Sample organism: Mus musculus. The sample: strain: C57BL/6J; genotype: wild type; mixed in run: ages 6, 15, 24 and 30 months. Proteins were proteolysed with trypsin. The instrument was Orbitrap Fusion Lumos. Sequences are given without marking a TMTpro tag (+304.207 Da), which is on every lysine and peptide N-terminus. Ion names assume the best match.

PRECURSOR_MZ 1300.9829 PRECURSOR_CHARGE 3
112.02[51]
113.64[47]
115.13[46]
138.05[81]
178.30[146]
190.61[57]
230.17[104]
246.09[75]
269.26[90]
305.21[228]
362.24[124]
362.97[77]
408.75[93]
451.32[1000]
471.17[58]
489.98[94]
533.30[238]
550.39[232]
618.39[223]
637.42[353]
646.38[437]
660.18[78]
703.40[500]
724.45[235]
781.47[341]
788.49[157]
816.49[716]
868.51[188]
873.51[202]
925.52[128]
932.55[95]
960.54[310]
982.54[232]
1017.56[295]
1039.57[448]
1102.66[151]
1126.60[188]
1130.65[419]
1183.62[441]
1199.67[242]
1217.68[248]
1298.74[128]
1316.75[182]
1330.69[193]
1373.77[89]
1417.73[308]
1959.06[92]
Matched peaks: 451.32 [y1 +K], 550.39 [y2 +V], 637.42 [y3 +S], 724.45 [y4 +S], 781.47 [y5 +G], 868.51 [y6 +S], 925.52 [y7 +G], 982.54 [y8 +G], 1039.57 [y9 +G], 1126.60 [y10 +S], 1183.62 [y11 +G], 1330.69 [y12 +F], 1417.73 [y13 +S], 362.24 [b1 +G], 533.30 [b4 +GGG], 646.38 [b5 +L], 703.40 [b6 +G], 816.49 [b7 +L], 873.51 [b8 +G], 960.54 [b9 +S], 1017.56 [b10 +G], 1130.65 [b11 +L], 1217.68 [b12 +S], 1316.75 [b13 +V], 1373.77 [b14 +G], 1199.67 [b12-H2O], 1298.74 [b13-H2O], 618.39 [a5], 788.49 [a7], 932.55 [a9], 1102.66 [a11], 246.09 [int GGM], 305.21 [whole tag]
Potential peptides:
1. GGGGLGLGSGLSVGGSGFSAGSSQGGMSFGSGGGSGSSVK (confidence 99%)
Modifications: only the fixed ones
Elemental formula: C150[13C]14H264N44[15N]4O59S
Calculated monoisotopic mass: 3899.9205 Da
Error: +1.6 ppm
Bond coverage: 25 of 39
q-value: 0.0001
Order not shown by the fragments: G15-M27